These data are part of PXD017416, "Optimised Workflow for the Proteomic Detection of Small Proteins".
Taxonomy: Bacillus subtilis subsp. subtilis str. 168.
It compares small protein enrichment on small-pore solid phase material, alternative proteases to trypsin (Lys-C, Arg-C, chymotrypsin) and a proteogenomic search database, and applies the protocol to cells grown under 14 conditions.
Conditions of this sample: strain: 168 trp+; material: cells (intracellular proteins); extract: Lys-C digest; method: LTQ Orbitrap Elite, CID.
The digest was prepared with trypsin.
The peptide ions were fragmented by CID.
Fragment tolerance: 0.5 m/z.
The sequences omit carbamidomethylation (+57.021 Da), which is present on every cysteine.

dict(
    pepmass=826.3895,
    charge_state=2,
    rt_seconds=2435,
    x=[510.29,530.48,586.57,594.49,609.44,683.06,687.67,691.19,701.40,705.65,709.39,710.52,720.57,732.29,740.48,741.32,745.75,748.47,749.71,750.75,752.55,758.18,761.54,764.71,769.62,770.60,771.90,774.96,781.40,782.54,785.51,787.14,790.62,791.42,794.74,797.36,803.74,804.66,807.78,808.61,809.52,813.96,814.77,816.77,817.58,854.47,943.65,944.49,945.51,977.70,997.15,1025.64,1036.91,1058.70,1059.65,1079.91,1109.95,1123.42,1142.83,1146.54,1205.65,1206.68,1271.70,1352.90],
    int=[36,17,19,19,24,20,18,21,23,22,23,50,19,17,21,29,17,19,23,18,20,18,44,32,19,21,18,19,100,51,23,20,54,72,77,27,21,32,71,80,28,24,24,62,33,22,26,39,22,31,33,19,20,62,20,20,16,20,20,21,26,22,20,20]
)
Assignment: IGEFM[+15.9949]NYATVESFK
P(correct): 99%
Modified residues: oxidation on M5 | Share of listed intensity explained: 29% | Cleavages seen: 8 of 13 | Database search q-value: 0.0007 | Protein match: Post-transcriptional regulator ComN (comN, O32049) | Protein positions: 66-79 | Residues the ladder does not order: I1-F4, S12-K14
Fragment matches: 510.29 [y4], 594.49 [b5 or y10-H2O²⁺], 609.44 [y5], 691.19 [b6-NH3], 710.52 [y6], 781.40 [y7], 782.54 [y7 iso1], 854.47 [b7-NH3], 944.49 [y8], 945.51 [y8 iso1], 1025.64 [b9-H2O], 1058.70 [y9], 1059.65 [y9 iso1], 1205.65 [y10], 1206.68 [y10 iso1], 1271.70 [b11]